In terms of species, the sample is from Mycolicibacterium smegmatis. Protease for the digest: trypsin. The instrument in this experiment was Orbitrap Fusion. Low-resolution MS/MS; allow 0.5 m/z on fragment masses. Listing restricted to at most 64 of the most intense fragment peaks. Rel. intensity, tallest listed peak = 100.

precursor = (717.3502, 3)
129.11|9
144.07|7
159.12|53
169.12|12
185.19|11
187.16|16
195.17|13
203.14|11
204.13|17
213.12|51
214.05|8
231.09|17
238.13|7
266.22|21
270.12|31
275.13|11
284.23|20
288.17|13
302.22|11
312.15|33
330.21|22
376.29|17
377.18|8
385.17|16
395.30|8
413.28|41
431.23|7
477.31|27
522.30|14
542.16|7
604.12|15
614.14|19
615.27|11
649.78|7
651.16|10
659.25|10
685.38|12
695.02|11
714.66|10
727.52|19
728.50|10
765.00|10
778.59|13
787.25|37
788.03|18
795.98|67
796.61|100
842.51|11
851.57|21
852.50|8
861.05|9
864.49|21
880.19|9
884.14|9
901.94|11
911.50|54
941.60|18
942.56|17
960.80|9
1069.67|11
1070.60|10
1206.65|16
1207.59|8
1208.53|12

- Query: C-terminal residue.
  Lysine, K.

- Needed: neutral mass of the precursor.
  2149.029 Da = 3 × (m/z − 1.00728).

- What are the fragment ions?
  204.13 is y2 +GK, 275.13 is y3 +A, 376.29 is y4 +T, 477.31 is y5 +T, 727.52 is y7 +IH, 842.51 is y8 +D, 941.60 is y9 +V, 1069.67 is y10 +Q, 1206.65 is y11 +H, 604.12 is y11(2+), 795.98 is y15(2+), 960.80 is y18(2+) +VTE, 144.07 is b1 +[+42.0106]-T, 231.09 is b2 +S, 330.21 is b3 +V, 431.23 is b4 +T, 649.78 is b18(3+), 129.11 is y1-H2O, 187.16 is y2-NH3, 695.02 is y13-H2O(2+), 851.57 is y16-H2O(2+), 213.12 is b2-H2O, 312.15 is b3-H2O, 413.28 is b4-H2O, 542.16 is b5-H2O, 203.14 is a2, 302.22 is a3, 728.50 is y7 M+1, 1207.59 is y11 M+1

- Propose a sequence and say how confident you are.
  [+42.0106]-TSVTEPSAEHQVDIHTTAGK
How sure: 99%

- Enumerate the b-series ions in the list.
  b1, b2, b3, b4 and b18.